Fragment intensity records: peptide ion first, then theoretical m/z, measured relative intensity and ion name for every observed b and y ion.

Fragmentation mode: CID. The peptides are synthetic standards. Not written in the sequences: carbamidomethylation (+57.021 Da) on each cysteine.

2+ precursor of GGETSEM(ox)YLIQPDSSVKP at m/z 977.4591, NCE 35
343.2340	1	y3
345.1405	1	b4
430.2660	1	y4
432.1725	1	b5
517.2980	9	y5
561.2151	1	b6
632.3250	2	y6
697.3552	1	y12²⁺
708.2505	4	b7
729.3777	100	y7
761.8765	1	y13²⁺
805.3925	2	y14²⁺
857.4363	52	y8
871.3138	8	b8
920.4377	9	y16²⁺
948.9484	4	y17²⁺
970.5204	3	y9
984.3979	5	b9
1083.6045	12	y10
1097.4819	76	b10
1225.5405	81	b11
1246.6677	9	y11
1322.5933	2	b12
1393.7031	6	y12
1437.6202	4	b13
1522.7457	1	y13
1524.6522	3	b14
1609.7778	1	y14
1611.6843	3	b15
1710.7527	28	b16
1710.8254	28	y15
1839.8680	1	y16

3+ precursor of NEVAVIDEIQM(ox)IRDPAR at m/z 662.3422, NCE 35
244.0928	9	b2
246.1561	1	y2
307.6721	1	y5²⁺
343.1612	18	b3
343.2088	18	y3
364.2141	1	y6²⁺
414.1983	7	b4
437.7318	3	y7²⁺
458.2358	1	y4
501.7611	4	y8²⁺
513.2667	6	b5
558.3032	3	y9²⁺
614.3369	1	y5
622.8244	6	y10²⁺
626.3508	6	b6
680.3379	12	y11²⁺
736.8799	50	y12²⁺
741.3777	1	b7
764.3954	1	b13²⁺
786.4141	37	y13²⁺
821.9089	100	b14²⁺
821.9327	100	y14²⁺
870.4203	1	b8
870.4352	1	b15²⁺
871.4669	92	y15²⁺
874.4564	1	y7
935.9882	1	y16²⁺
983.5044	1	b9
1002.5150	1	y8
1111.5630	1	b10
1115.5990	1	y9
1258.5984	1	b11
1371.6825	1	b12

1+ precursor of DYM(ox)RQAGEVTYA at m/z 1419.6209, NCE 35
426.1329	1	b3
582.2341	2	b4
582.2770	2	y5
639.2985	1	y6
710.2927	2	b5
710.3356	2	y7
781.3298	2	b6
838.3512	2	b7
838.3941	2	y8
967.3938	16	b8
994.4952	7	y9
1066.4623	2	b9
1141.5306	4	y10
1167.5099	3	b10
1304.5940	100	y11
1330.5732	10	b11

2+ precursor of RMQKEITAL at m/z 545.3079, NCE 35
203.1390	11	y2
272.6548	1	b4²⁺
288.1489	11	b2
304.1867	13	y3
337.1761	14	b5²⁺
393.7182	34	b6²⁺
416.2075	69	b3
417.2708	15	y4
444.2420	37	b7²⁺
467.2573	1	y8²⁺
479.7606	94	b8²⁺
546.3134	1	y5
673.3450	51	b5
674.4083	19	y6
786.4291	100	b6
802.4669	2	y7
887.4767	17	b7
933.5074	3	y8
958.5139	4	b8

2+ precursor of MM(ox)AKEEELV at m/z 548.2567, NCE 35
231.1703	6	y2
239.6113	1	b4²⁺
279.0832	5	b2
304.1326	1	b5²⁺
350.1203	2	b3
360.2129	2	y3
368.6538	2	b6²⁺
409.2187	1	y7²⁺
433.1751	10	b7²⁺
478.2152	2	b4
482.7364	3	y8²⁺
489.2555	1	y4
489.7172	100	b8²⁺
607.2578	2	b5
618.2981	1	y5
736.3004	3	b6
746.3931	2	y6
817.4302	13	y7
865.3430	19	b7
964.4656	2	y8
978.4271	12	b8

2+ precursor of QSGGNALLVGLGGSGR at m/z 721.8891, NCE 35
216.0979	1	b2
232.1404	1	y2
273.1194	1	b3
319.1725	2	y3
330.1408	1	b4
376.1939	6	y4
408.2403	1	y9²⁺
433.2154	34	y5
444.1837	2	b5
500.3009	1	y11²⁺
515.2208	2	b6
546.2994	10	y6
557.3224	1	y12²⁺
603.3209	100	y7
614.3439	2	y14²⁺
628.3049	6	b7
657.8599	2	y15²⁺
702.3893	52	y8
741.3890	4	b8
815.4734	49	y9
840.4574	15	b9
897.4789	3	b10
928.5574	23	y10
999.5945	9	y11
1010.5629	9	b11
1067.5844	3	b12
1113.6375	2	y12
1124.6058	1	b13
1170.6589	2	y13
1211.6378	1	b14
1227.6804	6	y14
1268.6593	1	b15
1314.7124	1	y15

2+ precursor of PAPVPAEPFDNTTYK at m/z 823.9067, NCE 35
266.1499	3	b3
310.1761	1	y2
365.2183	18	b4
411.2238	1	y3
444.7085	1	y7²⁺
462.2711	1	b5
493.2349	1	y8²⁺
512.2715	1	y4
533.3082	2	b6
557.7562	1	y9²⁺
593.2748	1	y10²⁺
626.3144	9	y5
641.8011	98	y11²⁺
662.3508	9	b7
691.3353	4	y12²⁺
739.8618	65	y13²⁺
741.3414	2	y6
759.4036	1	b8
775.3803	9	y14²⁺
888.4098	1	y7
906.4720	1	b9
985.4625	32	y8
1021.4989	5	b10
1114.5051	6	y9
1135.5419	1	b11
1185.5422	3	y10
1236.5895	1	b12
1282.5950	100	y11
1337.6372	1	b13
1381.6635	2	y12
1478.7162	6	y13
1500.7006	1	b14
1549.7533	1	y14

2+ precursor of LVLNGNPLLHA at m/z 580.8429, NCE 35
213.1598	40	b2
227.1139	9	y2
275.6710	1	y5²⁺
326.2438	12	b3
340.1979	6	y3
361.2032	14	y7²⁺
418.2247	35	y8²⁺
440.2867	14	b4
453.2820	7	y4
474.7667	79	y9²⁺
497.3082	6	b5
524.3009	21	y10²⁺
536.3191	49	b10²⁺
550.3348	69	y5
611.3511	9	b6
664.3777	17	y6
708.4039	3	b7
721.3992	45	y7
821.4880	4	b8
835.4421	59	y8
934.5720	9	b9
948.5261	100	y9
1047.5946	2	y10
1071.6310	1	b10

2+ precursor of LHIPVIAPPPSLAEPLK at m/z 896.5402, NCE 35
251.1503	2	b2
260.1969	1	y2
357.2496	1	y3
364.2343	33	b3
421.2683	1	b8²⁺
427.7527	1	y8²⁺
469.7947	1	b9²⁺
486.2922	3	y4
518.3211	1	b10²⁺
524.8055	1	y10²⁺
560.3240	2	y11²⁺
560.3555	2	b5
618.3792	1	b12²⁺
653.8977	1	b13²⁺
670.4134	1	y6
673.4396	13	b6
714.9267	3	y14²⁺
718.4190	1	b14²⁺
744.4767	40	b7
757.4454	1	y7
766.9454	1	b15²⁺
771.4687	15	y15²⁺
839.9982	1	y16²⁺
854.4982	1	y8
938.5822	1	b9
951.5510	2	y9
1048.6038	56	y10
1119.6409	24	y11
1122.6670	1	b11
1232.7249	7	y12
1235.7511	1	b12
1306.7882	2	b13
1331.7933	1	y13
1428.8461	100	y14
1435.8308	3	b14
1532.8835	1	b15
1541.9302	7	y15
1645.9677	1	b16

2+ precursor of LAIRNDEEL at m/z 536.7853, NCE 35
185.1284	4	b2
261.1445	4	y2
298.2125	1	b3
342.1954	2	b6²⁺
388.1827	4	y6²⁺
390.1871	3	y3
406.7167	19	b7²⁺
444.7247	5	y7²⁺
454.3136	6	b4
471.2380	100	b8²⁺
480.2433	80	y8²⁺
505.2140	13	y4
568.3566	3	b5
619.2570	1	y5
683.3835	5	b6
775.3581	4	y6
812.4261	16	b7
888.4421	8	y7
941.4687	14	b8
959.4792	2	y8

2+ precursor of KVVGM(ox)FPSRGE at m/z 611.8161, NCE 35
205.0819	1	y2
228.1707	8	b2
266.1516	1	b5²⁺
273.1375	1	y5²⁺
327.2391	9	b3
361.1830	3	y3
384.2605	3	b4
388.2122	2	b7²⁺
420.1895	1	y7²⁺
448.2150	4	y4
498.2344	6	y9²⁺
509.7787	14	b9²⁺
531.2960	6	b5
538.2895	19	b10²⁺
545.2678	53	y5
547.7686	18	y10²⁺
678.3643	18	b6
692.3362	40	y6
775.4171	10	b7
839.3716	8	y7
862.4492	2	b8
896.3931	62	y8
995.4615	100	y9
1018.5502	1	b9
1075.5717	2	b10
1094.5299	40	y10

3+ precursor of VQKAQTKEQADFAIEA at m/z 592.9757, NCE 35
219.0975	3	y2
228.1343	1	b2
278.1661	1	b5²⁺
328.6899	1	b6²⁺
332.1816	1	y3
356.2292	1	b3
392.7374	1	b7²⁺
403.2187	1	y4
427.2664	1	b4
457.2587	1	b8²⁺
550.2871	1	y5
555.3250	1	b5
556.8066	2	b10²⁺
561.2773	1	y10²⁺
614.3200	1	b11²⁺
656.3726	1	b6
665.3141	1	y6
675.8304	1	y12²⁺
687.8542	2	b12²⁺
711.3490	1	y13²⁺
723.3728	25	b13²⁺
736.3512	1	y7
775.3965	1	y14²⁺
779.9149	100	b14²⁺
784.4676	1	b7
839.4258	1	y15²⁺
844.4361	35	b15²⁺
913.5101	1	b8
993.4524	1	y9
1041.5687	1	b9
1112.6058	1	b10
1227.6328	1	b11
1374.7012	1	b12